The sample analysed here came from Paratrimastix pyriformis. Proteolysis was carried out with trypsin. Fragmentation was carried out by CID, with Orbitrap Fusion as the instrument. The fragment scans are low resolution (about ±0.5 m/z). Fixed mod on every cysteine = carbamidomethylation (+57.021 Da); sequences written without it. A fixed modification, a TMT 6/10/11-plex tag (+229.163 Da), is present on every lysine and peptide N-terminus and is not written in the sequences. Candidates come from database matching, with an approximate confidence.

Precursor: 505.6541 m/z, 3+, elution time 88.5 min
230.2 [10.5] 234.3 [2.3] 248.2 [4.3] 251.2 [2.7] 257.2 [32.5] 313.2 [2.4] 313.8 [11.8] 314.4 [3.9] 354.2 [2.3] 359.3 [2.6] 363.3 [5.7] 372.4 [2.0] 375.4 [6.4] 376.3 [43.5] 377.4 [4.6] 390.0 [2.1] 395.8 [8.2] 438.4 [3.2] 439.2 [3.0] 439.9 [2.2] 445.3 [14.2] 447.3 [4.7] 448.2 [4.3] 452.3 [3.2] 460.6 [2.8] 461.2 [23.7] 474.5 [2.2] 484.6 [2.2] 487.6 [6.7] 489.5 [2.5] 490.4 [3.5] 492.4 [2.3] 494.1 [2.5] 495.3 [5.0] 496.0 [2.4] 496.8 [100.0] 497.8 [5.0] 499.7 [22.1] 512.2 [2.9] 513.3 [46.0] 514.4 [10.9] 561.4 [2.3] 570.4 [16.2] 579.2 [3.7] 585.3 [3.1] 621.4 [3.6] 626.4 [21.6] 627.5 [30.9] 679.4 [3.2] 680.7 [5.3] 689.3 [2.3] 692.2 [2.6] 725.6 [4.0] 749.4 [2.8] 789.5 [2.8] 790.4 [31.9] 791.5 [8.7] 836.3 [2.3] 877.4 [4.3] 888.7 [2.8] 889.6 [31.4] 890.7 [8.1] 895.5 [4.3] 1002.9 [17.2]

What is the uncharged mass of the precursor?
The calculation (m/z − 1.00728) × 3 returns 1513.940 Da.

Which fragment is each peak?
376.3 [y(1) +K]; 513.3 [y(2) +H]; 257.2 [y(2)(2+)]; 626.4 [y(3) +I]; 313.8 [y(3)(2+)]; 725.6 [y(4) +V]; 363.3 [y(4)(2+)]; 888.7 [y(5) +Y]; 627.5 [b(4)]; 790.4 [b(5) +Y]; 395.8 [b(5)(2+)]; 889.6 [b(6) +V]; 570.4 [b(8)(2+) +IH]; 495.3 [y(2)-H2O]; 499.7 [precursor-H2O(3+)]; 377.4 [y(1)+i]; 791.5 [b(5)+i]; 890.7 [b(6)+i]

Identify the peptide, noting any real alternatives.
1. VQGLYVIHK (high, 99%)

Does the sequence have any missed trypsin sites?
None present.

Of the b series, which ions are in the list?
b4, b5, b6 and b8.